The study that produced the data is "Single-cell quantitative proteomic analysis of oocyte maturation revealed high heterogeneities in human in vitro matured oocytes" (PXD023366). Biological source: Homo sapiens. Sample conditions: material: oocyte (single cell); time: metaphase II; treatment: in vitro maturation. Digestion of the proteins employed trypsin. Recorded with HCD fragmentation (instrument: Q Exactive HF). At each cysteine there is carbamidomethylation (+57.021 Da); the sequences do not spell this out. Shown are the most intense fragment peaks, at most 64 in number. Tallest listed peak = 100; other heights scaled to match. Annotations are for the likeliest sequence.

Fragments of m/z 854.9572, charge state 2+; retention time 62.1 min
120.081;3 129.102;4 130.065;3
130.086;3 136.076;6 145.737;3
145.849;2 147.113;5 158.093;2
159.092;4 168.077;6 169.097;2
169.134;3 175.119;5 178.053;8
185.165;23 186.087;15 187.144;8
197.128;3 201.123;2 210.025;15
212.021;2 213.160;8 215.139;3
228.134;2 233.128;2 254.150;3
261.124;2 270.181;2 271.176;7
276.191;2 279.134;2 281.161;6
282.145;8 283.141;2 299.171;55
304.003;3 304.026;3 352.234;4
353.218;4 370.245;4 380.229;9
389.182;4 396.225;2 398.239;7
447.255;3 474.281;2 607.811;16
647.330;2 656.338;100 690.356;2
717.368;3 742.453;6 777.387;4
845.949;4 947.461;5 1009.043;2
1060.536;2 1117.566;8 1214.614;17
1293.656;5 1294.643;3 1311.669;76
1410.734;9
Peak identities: [(158.093, "a2"), (159.092, "imm W"), (168.077, "b2-H2O"), (169.134, "internal VP-CO"), (175.119, "y1"), (185.165, "internal IV-CO"), (186.087, "b2"), (187.144, "internal LT-CO"), (197.128, "internal VP"), (213.160, "internal IV"), (215.139, "internal LT"), (270.181, "internal GIV"), (271.176, "a3"), (281.161, "b3-H2O"), (282.145, "b3-NH3"), (299.171, "b3"), (370.245, "a4"), (380.229, "b4-H2O"), (398.239, "b4"), (474.281, "y3"), (607.811, "y10++"), (647.330, "y11-H2O++"), (656.338, "y11++"), (717.368, "y5"), (845.949, "parent-H2O++"), (947.461, "y7"), (1060.536, "y8"), (1117.566, "y9"), (1214.614, "y10"), (1293.656, "y11-H2O"), (1294.643, "y11-NH3"), (1311.669, "y11"), (1410.734, "y12")]
Best match: QGIVPPGLTENELWR, 99%
Chemical formula: C77H121N21O23 | Theoretical neutral mass: 1707.8944 Da | Matched intensity: 79% | Precursor neutral mass: 1707.900 Da | Order taken from the database: Q1-G2, T9-E10, N11-E12, L13-W14